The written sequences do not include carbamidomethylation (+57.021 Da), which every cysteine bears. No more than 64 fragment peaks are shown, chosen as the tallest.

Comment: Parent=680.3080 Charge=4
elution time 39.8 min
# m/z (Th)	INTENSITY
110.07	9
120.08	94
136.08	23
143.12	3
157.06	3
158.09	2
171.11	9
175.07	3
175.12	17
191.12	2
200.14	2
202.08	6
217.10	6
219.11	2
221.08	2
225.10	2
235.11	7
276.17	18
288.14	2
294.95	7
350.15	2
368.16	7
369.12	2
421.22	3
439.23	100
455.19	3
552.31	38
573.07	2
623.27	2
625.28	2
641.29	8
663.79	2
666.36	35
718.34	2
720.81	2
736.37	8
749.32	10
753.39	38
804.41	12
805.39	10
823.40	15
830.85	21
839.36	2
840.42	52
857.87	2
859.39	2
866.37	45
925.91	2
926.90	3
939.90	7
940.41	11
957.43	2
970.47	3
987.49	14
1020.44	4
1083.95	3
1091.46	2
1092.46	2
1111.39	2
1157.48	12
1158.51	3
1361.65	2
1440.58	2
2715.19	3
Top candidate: TEHSSVSEYHPADGYAFSSNIYTR 99%
Mods: none | Elemental formula: C119H168N32O42 | Calculated mass: 2717.1994 Da | Error: +1.3 ppm | Bonds covered: 16 of 23 | Observed mass: 2717.203 Da | Residues whose order the peaks leave open: T1-H3, S5-V6, S7-Y9, P11-D13
Peaks accounted for: 110.07: H immonium; 120.08: F immonium; 136.08: Y immonium; 157.06: internal-SS-H2O; 158.09: y1-NH3; 175.07: internal-SS; 175.12: y1; 191.12: internal-AF-CO; 202.08: internal-SN; 219.11: internal-AF; 225.10: internal-HS; 235.11: internal-YA; 276.17: y2; 350.15: b3-H2O; 368.16: b3; 421.22: y3-H2O; 439.23: y3; 455.19: b4; 552.31: y4; 623.27: b6-H2O; 641.29: b6; 666.36: y5; 720.81: b13²⁺; 736.37: y6-NH3; 749.32: b14²⁺; 753.39: y6; 823.40: y7-NH3; 830.85: b15²⁺; 840.42: y7; 866.37: b16²⁺; 939.90: b17²⁺; 940.41: b17²⁺ isotope; 970.47: y8-NH3; 987.49: y8; 1020.44: b9; 1083.95: b20²⁺; 1157.48: b10

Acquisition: The specimen is from Homo sapiens. Tandem mass spectra were obtained by HCD.